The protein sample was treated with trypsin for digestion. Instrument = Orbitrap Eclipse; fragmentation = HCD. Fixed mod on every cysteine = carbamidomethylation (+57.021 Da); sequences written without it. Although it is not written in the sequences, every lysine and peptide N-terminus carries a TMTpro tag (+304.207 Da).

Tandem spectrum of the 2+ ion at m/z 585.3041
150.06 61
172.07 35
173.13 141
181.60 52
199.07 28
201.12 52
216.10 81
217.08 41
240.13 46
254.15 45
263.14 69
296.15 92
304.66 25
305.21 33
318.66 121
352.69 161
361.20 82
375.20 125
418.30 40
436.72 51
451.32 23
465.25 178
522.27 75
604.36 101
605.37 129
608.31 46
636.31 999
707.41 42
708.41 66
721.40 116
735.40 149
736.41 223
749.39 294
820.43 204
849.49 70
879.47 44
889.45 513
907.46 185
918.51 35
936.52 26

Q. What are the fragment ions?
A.
636.31 → b(3)
889.45 → b(6)-H2O
749.39 → b(4)
820.43 → b(5)
907.46 → b(6)
465.25 → b(1)
173.13 → int. SI-CO
721.40 → a(4)
522.27 → b(2)
263.14 → y(2)
150.06 → y(1)
201.12 → int. SI
608.31 → a(3)
879.47 → a(6)
172.07 → int. GN
305.21 → cleaved tag

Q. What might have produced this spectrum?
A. CGNIASIM, probability 0.99

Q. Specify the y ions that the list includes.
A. y1 and y2.